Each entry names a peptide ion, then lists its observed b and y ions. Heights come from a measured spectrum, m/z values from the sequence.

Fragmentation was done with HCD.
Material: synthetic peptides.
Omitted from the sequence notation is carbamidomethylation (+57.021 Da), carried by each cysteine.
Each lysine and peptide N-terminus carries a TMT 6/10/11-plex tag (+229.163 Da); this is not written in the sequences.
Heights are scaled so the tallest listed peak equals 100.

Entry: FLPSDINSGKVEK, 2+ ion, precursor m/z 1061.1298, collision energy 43
1. productMz = 376.276 relInt = 15 ann = y1
2. productMz = 377.239 relInt = 100 ann = b1
3. productMz = 490.323 relInt = 29 ann = b2
4. productMz = 505.318 relInt = 8 ann = y2
5. productMz = 587.375 relInt = 1 ann = b3
6. productMz = 604.387 relInt = 7 ann = y3
7. productMz = 666.916 relInt = 1 ann = y8^2
8. productMz = 674.407 relInt = 1 ann = b4
9. productMz = 759.440 relInt = 2 ann = b10^2
10. productMz = 789.434 relInt = 14 ann = b5
11. productMz = 816.472 relInt = 3 ann = y11^2
12. productMz = 902.518 relInt = 1 ann = b6
13. productMz = 961.645 relInt = 1 ann = y4
14. productMz = 1016.561 relInt = 2 ann = b7
15. productMz = 1018.666 relInt = 3 ann = y5
16. productMz = 1105.698 relInt = 4 ann = y6
17. productMz = 1160.615 relInt = 1 ann = b9
18. productMz = 1219.741 relInt = 3 ann = y7
19. productMz = 1332.825 relInt = 2 ann = y8
20. productMz = 1631.937 relInt = 1 ann = y11

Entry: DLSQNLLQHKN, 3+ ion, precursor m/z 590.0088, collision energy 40
1. productMz = 133.061 relInt = 3 ann = y1
2. productMz = 314.192 relInt = 40 ann = y3^2
3. productMz = 345.197 relInt = 44 ann = b1
4. productMz = 378.222 relInt = 2 ann = y4^2
5. productMz = 434.764 relInt = 3 ann = y5^2
6. productMz = 458.281 relInt = 46 ann = b2
7. productMz = 490.319 relInt = 70 ann = y2
8. productMz = 545.313 relInt = 45 ann = b3
9. productMz = 627.378 relInt = 41 ann = y3
10. productMz = 673.372 relInt = 60 ann = b4
11. productMz = 755.436 relInt = 15 ann = y4
12. productMz = 787.415 relInt = 100 ann = b5
13. productMz = 868.520 relInt = 8 ann = y5
14. productMz = 900.499 relInt = 29 ann = b6
15. productMz = 1013.583 relInt = 10 ann = b7
16. productMz = 1141.641 relInt = 5 ann = b8

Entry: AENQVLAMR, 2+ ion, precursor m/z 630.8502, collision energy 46
1. productMz = 175.119 relInt = 80 ann = y1
2. productMz = 301.207 relInt = 43 ann = b1
3. productMz = 306.159 relInt = 9 ann = y2
4. productMz = 377.197 relInt = 11 ann = y3
5. productMz = 430.250 relInt = 47 ann = b2
6. productMz = 490.281 relInt = 10 ann = y4
7. productMz = 544.293 relInt = 50 ann = b3
8. productMz = 589.349 relInt = 4 ann = y5
9. productMz = 672.351 relInt = 100 ann = b4
10. productMz = 717.408 relInt = 2 ann = y6
11. productMz = 771.420 relInt = 30 ann = b5
12. productMz = 831.451 relInt = 11 ann = y7
13. productMz = 884.504 relInt = 3 ann = b6
14. productMz = 960.493 relInt = 3 ann = y8

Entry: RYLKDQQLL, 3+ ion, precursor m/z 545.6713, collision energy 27
1. productMz = 132.102 relInt = 2 ann = y1
2. productMz = 245.186 relInt = 6 ann = y2
3. productMz = 501.303 relInt = 12 ann = y4
4. productMz = 567.855 relInt = 100 ann = b5^2
5. productMz = 695.914 relInt = 4 ann = b7^2
6. productMz = 752.456 relInt = 2 ann = b8^2

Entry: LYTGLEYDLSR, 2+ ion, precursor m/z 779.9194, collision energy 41
1. productMz = 175.119 relInt = 76 ann = y1
2. productMz = 262.151 relInt = 13 ann = y2
3. productMz = 343.254 relInt = 63 ann = b1
4. productMz = 375.235 relInt = 100 ann = y3
5. productMz = 490.262 relInt = 8 ann = y4
6. productMz = 506.318 relInt = 30 ann = b2
7. productMz = 607.365 relInt = 15 ann = b3
8. productMz = 653.325 relInt = 24 ann = y5
9. productMz = 664.387 relInt = 48 ann = b4
10. productMz = 777.471 relInt = 27 ann = b5
11. productMz = 782.368 relInt = 5 ann = y6
12. productMz = 895.452 relInt = 4 ann = y7
13. productMz = 906.513 relInt = 32 ann = b6
14. productMz = 952.473 relInt = 12 ann = y8
15. productMz = 1053.521 relInt = 11 ann = y9
16. productMz = 1069.577 relInt = 3 ann = b7
17. productMz = 1184.604 relInt = 22 ann = b8
18. productMz = 1216.584 relInt = 19 ann = y10
19. productMz = 1384.720 relInt = 6 ann = b10

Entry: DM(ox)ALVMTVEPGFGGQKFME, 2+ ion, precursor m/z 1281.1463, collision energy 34
1. productMz = 345.197 relInt = 33 ann = b1
2. productMz = 492.233 relInt = 13 ann = b2
3. productMz = 563.270 relInt = 12 ann = b3
4. productMz = 676.354 relInt = 43 ann = b4
5. productMz = 775.422 relInt = 38 ann = b5
6. productMz = 783.427 relInt = 19 ann = y4
7. productMz = 906.463 relInt = 18 ann = b6
8. productMz = 911.486 relInt = 7 ann = y5
9. productMz = 968.507 relInt = 12 ann = y6
10. productMz = 1007.510 relInt = 17 ann = b7
11. productMz = 1025.529 relInt = 31 ann = y7
12. productMz = 1068.565 relInt = 8 ann = b16^2
13. productMz = 1106.579 relInt = 7 ann = b8
14. productMz = 1172.597 relInt = 24 ann = y8
15. productMz = 1207.620 relInt = 6 ann = b18^2
16. productMz = 1229.619 relInt = 13 ann = y9
17. productMz = 1235.621 relInt = 20 ann = b9
18. productMz = 1326.671 relInt = 100 ann = y10
19. productMz = 1455.714 relInt = 20 ann = y11
20. productMz = 1554.782 relInt = 14 ann = y12
21. productMz = 1655.830 relInt = 15 ann = y13
22. productMz = 1786.871 relInt = 9 ann = y14
23. productMz = 1885.939 relInt = 5 ann = y15

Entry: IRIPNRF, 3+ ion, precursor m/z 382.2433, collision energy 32
1. productMz = 166.086 relInt = 6 ann = y1
2. productMz = 250.181 relInt = 66 ann = b2^2
3. productMz = 267.145 relInt = 19 ann = y4^2
4. productMz = 306.723 relInt = 9 ann = b3^2
5. productMz = 322.187 relInt = 4 ann = y2
6. productMz = 343.254 relInt = 24 ann = b1
7. productMz = 355.250 relInt = 2 ann = b4^2
8. productMz = 401.738 relInt = 5 ann = y6^2
9. productMz = 412.271 relInt = 22 ann = b5^2
10. productMz = 436.230 relInt = 17 ann = y3
11. productMz = 533.283 relInt = 100 ann = y4
12. productMz = 646.367 relInt = 13 ann = y5

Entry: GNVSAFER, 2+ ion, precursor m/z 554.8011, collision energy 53
1. productMz = 175.119 relInt = 100 ann = y1
2. productMz = 287.192 relInt = 27 ann = b1
3. productMz = 304.162 relInt = 8 ann = y2
4. productMz = 401.235 relInt = 98 ann = b2
5. productMz = 451.230 relInt = 5 ann = y3
6. productMz = 500.303 relInt = 49 ann = b3
7. productMz = 522.267 relInt = 5 ann = y4
8. productMz = 587.335 relInt = 67 ann = b4
9. productMz = 609.299 relInt = 6 ann = y5
10. productMz = 658.372 relInt = 14 ann = b5
11. productMz = 708.367 relInt = 2 ann = y6

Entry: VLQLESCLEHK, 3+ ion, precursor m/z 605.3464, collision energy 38
1. productMz = 257.171 relInt = 76 ann = y2^2
2. productMz = 321.692 relInt = 10 ann = y3^2
3. productMz = 329.239 relInt = 24 ann = b1
4. productMz = 376.276 relInt = 100 ann = y1
5. productMz = 378.234 relInt = 11 ann = y4^2
6. productMz = 442.323 relInt = 28 ann = b2
7. productMz = 458.250 relInt = 8 ann = y5^2
8. productMz = 501.766 relInt = 15 ann = y6^2
9. productMz = 513.335 relInt = 88 ann = y2
10. productMz = 566.287 relInt = 3 ann = y7^2
11. productMz = 570.381 relInt = 68 ann = b3
12. productMz = 622.829 relInt = 2 ann = y8^2
13. productMz = 642.377 relInt = 40 ann = y3
14. productMz = 683.465 relInt = 37 ann = b4
15. productMz = 686.858 relInt = 1 ann = y9^2
16. productMz = 719.882 relInt = 3 ann = b10^2
17. productMz = 743.400 relInt = 4 ann = y10^2
18. productMz = 755.461 relInt = 15 ann = y4
19. productMz = 812.508 relInt = 27 ann = b5
20. productMz = 899.540 relInt = 14 ann = b6
21. productMz = 915.492 relInt = 5 ann = y5
22. productMz = 1002.524 relInt = 8 ann = y6
23. productMz = 1059.571 relInt = 11 ann = b7
24. productMz = 1131.567 relInt = 3 ann = y7
25. productMz = 1172.655 relInt = 3 ann = b8
26. productMz = 1244.651 relInt = 1 ann = y8
27. productMz = 1301.697 relInt = 6 ann = b9

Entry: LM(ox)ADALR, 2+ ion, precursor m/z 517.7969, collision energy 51
1. productMz = 175.119 relInt = 100 ann = y1
2. productMz = 288.203 relInt = 7 ann = y2
3. productMz = 343.254 relInt = 26 ann = b1
4. productMz = 359.240 relInt = 69 ann = y3
5. productMz = 474.267 relInt = 6 ann = y4
6. productMz = 490.290 relInt = 5 ann = b2
7. productMz = 545.304 relInt = 11 ann = y5
8. productMz = 561.327 relInt = 2 ann = b3
9. productMz = 676.354 relInt = 4 ann = b4
10. productMz = 747.391 relInt = 1 ann = b5

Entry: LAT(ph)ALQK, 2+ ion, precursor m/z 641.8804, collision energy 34
1. productMz = 343.254 relInt = 99 ann = b1
2. productMz = 376.276 relInt = 72 ann = y1
3. productMz = 414.291 relInt = 74 ann = b2
4. productMz = 504.334 relInt = 55 ann = y2
5. productMz = 595.305 relInt = 5 ann = b3
6. productMz = 617.418 relInt = 44 ann = y3
7. productMz = 688.456 relInt = 100 ann = y4
8. productMz = 779.427 relInt = 8 ann = b5
9. productMz = 907.485 relInt = 4 ann = b6
10. productMz = 940.507 relInt = 3 ann = y6

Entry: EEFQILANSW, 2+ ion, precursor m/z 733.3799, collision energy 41
1. productMz = 205.097 relInt = 10 ann = y1
2. productMz = 292.129 relInt = 8 ann = y2
3. productMz = 359.213 relInt = 7 ann = b1
4. productMz = 488.255 relInt = 30 ann = b2
5. productMz = 635.324 relInt = 33 ann = b3
6. productMz = 763.382 relInt = 100 ann = b4
7. productMz = 831.436 relInt = 2 ann = y7
8. productMz = 876.466 relInt = 36 ann = b5
9. productMz = 989.551 relInt = 8 ann = b6
10. productMz = 1060.588 relInt = 2 ann = b7

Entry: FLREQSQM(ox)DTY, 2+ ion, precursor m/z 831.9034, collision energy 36
1. productMz = 182.081 relInt = 38 ann = y1
2. productMz = 283.129 relInt = 50 ann = y2
3. productMz = 377.239 relInt = 56 ann = b1
4. productMz = 452.266 relInt = 25 ann = b5^2
5. productMz = 490.323 relInt = 50 ann = b2
6. productMz = 495.782 relInt = 25 ann = b6^2
7. productMz = 559.811 relInt = 100 ann = b7^2
8. productMz = 633.329 relInt = 12 ann = b8^2
9. productMz = 646.424 relInt = 12 ann = b3
10. productMz = 690.843 relInt = 75 ann = b9^2
11. productMz = 741.366 relInt = 19 ann = b10^2
12. productMz = 775.466 relInt = 38 ann = b4
13. productMz = 903.525 relInt = 25 ann = b5
14. productMz = 990.557 relInt = 44 ann = b6
15. productMz = 1118.616 relInt = 44 ann = b7

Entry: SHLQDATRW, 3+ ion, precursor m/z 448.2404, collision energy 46
1. productMz = 205.097 relInt = 3 ann = y1
2. productMz = 227.634 relInt = 7 ann = b2^2
3. productMz = 317.202 relInt = 100 ann = b1
4. productMz = 348.206 relInt = 6 ann = b4^2
5. productMz = 361.198 relInt = 4 ann = y2
6. productMz = 405.719 relInt = 2 ann = b5^2
7. productMz = 454.261 relInt = 73 ann = b2
8. productMz = 533.283 relInt = 19 ann = y4
9. productMz = 567.345 relInt = 6 ann = b3
10. productMz = 648.310 relInt = 9 ann = y5
11. productMz = 776.369 relInt = 5 ann = y6